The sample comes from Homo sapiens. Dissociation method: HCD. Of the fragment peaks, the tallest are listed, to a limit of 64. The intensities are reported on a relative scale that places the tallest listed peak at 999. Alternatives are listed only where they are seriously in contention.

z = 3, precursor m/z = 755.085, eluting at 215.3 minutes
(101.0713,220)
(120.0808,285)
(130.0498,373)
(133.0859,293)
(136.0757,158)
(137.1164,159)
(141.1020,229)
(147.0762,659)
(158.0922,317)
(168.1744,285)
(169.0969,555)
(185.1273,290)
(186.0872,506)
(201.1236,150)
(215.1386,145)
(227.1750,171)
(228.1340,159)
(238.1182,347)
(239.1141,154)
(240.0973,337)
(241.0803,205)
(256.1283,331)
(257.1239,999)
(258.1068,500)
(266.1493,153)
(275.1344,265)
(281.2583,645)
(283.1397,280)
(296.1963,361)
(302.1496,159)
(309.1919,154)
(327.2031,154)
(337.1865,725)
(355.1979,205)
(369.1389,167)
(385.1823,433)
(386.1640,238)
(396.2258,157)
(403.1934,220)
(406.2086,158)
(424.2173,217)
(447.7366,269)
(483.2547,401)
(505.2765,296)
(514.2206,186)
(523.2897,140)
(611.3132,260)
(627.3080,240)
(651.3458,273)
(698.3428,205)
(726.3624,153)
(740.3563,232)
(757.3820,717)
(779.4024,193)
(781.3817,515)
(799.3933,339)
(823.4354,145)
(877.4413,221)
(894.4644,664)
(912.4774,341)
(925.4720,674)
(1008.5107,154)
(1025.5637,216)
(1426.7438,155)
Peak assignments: 101.0713 [immonium Q], 130.0498 [y1-NH3], 141.1020 [PA-CO internal], 147.0762 [y1], 158.0922 [a2], 169.0969 [PA internal], 185.1273 [LA internal], 186.0872 [b2], 201.1236 [LS internal], 215.1386 [TL internal], 227.1750 [LL internal], 228.1340 [VQ internal], 238.1182 [PAS-H2O internal], 239.1141 [b3-H2O], 240.0973 [b3-NH3], 256.1283 [PAS internal], 257.1239 [b3], 258.1068 [y2-NH3], 266.1493 [PAP internal], 275.1344 [y2], 337.1865 [PAPA internal], 355.1979 [PASV internal], 385.1823 [b4], 386.1640 [y3-NH3], 403.1934 [y3], 424.2173 [PAPAS internal], 483.2547 [PASVQ internal], 514.2206 [b5], 523.2897 [PAPASV internal], 611.3132 [PASVQQ internal], 627.3080 [b6], 698.3428 [b7], 740.3563 [y7-NH3], 757.3820 [y7], 781.3817 [b8-H2O], 799.3933 [b8], 894.4644 [b9-H2O], 912.4774 [b9], 925.4720 [y9], 1025.5637 [b10]
Peptide call: NAAQELATLLLSLPAPASVQQQ - 99%
Mods: none
Chemical formula: C99H167N27O33
Calculated mass: 2262.2220 Da
Share of listed intensity explained: 72%
Backbone bonds with an ion: 14 of 21
From protein: E3 ubiquitin-protein ligase UBR4 (UBR4, Q5T4S7)
Location: 2503-2524
Protein's organism: Homo sapiens
Precursor neutral mass: 2262.233 Da
Stretches of unproven order: N1-A2, L11-L13, P14-A15, P16-V19